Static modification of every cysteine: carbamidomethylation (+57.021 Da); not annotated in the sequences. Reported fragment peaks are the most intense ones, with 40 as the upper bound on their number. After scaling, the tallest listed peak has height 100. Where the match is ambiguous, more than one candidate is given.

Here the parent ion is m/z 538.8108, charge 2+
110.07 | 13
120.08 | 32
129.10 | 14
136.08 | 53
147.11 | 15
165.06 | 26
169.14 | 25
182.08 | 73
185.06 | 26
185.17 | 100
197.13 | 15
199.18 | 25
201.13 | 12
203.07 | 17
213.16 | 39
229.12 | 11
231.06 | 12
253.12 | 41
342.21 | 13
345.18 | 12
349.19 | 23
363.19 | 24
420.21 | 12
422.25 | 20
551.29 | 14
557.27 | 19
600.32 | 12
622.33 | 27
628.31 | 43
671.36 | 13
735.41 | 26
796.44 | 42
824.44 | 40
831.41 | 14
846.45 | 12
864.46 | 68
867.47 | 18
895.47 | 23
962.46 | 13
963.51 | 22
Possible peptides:
1. IVELAEGFAK (prob. 99%)
Precursor error: +14.6 ppm; Explained intensity: 37%; Cleavages seen: 6 of 9; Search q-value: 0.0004; Protein's organism: Carnobacterium maltaromaticum; Measured neutral mass: 1075.607 Da; Residues the ladder does not order: I1-V2, G7-A9
Peak identities:
imm(F)	120.08
y1-H2O	129.10
y1	147.11
a2	185.17
y2-NH3	201.13
b2	213.16
b3	342.21
y4	422.25
y5	551.29
y6	622.33
y7	735.41
y8-H2O	846.45
y8	864.46

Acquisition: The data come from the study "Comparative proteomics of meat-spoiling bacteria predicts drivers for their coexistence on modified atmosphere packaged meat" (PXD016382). Conditions of this sample: material: bacterial cells; medium: meat simulation medium; time: exponential growth phase. Digest: trypsin. Instrument: Q Exactive HF-X; fragmentation: HCD.